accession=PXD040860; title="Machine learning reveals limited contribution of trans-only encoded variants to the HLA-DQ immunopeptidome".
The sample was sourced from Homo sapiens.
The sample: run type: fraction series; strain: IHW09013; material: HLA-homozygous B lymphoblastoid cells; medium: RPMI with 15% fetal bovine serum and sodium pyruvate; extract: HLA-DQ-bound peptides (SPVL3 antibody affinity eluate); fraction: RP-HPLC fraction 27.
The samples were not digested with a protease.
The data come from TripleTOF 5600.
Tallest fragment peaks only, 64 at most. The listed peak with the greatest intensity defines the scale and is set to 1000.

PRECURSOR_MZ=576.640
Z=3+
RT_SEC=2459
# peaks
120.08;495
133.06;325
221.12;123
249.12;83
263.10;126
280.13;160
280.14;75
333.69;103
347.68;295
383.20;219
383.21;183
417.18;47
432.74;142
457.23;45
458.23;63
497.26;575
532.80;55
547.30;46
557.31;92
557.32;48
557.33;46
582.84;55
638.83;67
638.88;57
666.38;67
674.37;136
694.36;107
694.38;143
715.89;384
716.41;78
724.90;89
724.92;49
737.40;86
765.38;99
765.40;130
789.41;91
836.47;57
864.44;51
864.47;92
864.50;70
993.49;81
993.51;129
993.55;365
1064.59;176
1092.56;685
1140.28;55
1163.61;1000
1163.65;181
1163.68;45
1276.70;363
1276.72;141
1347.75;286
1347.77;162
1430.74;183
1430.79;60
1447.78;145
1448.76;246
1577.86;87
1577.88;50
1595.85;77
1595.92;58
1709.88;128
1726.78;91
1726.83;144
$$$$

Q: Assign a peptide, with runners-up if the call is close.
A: DSRVVHAVEVALATFN
Match confidence: 99%

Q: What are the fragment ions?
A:
- 1163.61: b11
- 1092.56: b10
- 497.26: b9^2
- 120.08: imm(F)
- 715.89: b14-H2O^2
- 1276.70: b12
- 133.06: y1
- 347.68: b6^2
- 1347.75: b13
- 1448.76: b14
- 383.21: b7^2
- 1064.59: a10
- 280.13: y2
- 432.74: b8^2
- 674.37: b13^2
- 765.40: b7
- 993.51: b9
- 263.10: y2-NH3
- 694.36: b6
- 864.47: b8
- 557.31: b5
- 789.41: b15-H2O^2
- 724.90: b14^2
- 1577.86: b15-H2O
- 737.40: a7
- 249.12: int TF
- 716.41: b14-NH3^2
- 1595.85: b15
- 458.23: b4
- 1430.79: b14-H2O
- 836.47: a8
- 864.44: y8
- 547.30: y5-H2O